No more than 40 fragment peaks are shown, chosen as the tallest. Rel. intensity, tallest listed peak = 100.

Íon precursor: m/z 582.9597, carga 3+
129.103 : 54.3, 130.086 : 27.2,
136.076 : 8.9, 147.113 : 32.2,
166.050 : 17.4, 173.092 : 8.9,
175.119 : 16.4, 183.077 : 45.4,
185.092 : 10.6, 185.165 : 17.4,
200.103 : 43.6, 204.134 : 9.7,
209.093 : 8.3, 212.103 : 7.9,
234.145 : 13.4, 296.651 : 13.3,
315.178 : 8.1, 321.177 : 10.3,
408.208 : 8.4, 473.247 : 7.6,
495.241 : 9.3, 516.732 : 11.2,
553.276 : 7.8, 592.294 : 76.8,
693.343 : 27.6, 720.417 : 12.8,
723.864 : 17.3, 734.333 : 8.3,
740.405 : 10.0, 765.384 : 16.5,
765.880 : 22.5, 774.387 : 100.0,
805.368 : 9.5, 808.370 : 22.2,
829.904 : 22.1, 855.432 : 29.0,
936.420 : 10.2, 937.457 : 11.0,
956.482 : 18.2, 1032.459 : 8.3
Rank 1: AQTGRPSLQDTPSSSSK
Est. probability: 0.99
Other contenders: nothing close
PTMs: none
Formula: C70H119N23O29
Calculated mass: 1745.8544 Da
Precursor error: +1.6 ppm
Bond coverage: 11 of 16
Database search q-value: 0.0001
Species: Sparus aurata
Measured neutral mass: 1745.857 Da
Order taken from the database: A1-Q2, G4-L8
Assignments:
y1-H2O: 129.103
y1-NH3: 130.086
y1: 147.113
b2-NH3: 183.077
PS internal: 185.092
b2: 200.103
y2: 234.145
y6^2+: 296.651
TGR internal: 315.178
y3: 321.177
y4: 408.208
y5: 495.241
y6: 592.294
y7: 693.343
y14^2+: 723.864
y15-H2O^2+: 765.384
y15-NH3^2+: 765.880
y15^2+: 774.387
y8: 808.370
y16-NH3^2+: 829.904
y9: 936.420

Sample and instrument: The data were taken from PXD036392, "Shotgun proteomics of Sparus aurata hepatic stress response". The sample material stems from Sparus aurata. Conditions of this sample: material: liver; trial: overcrowding; time: 54 days. For digestion, trypsin was used. Instrument | Q Exactive.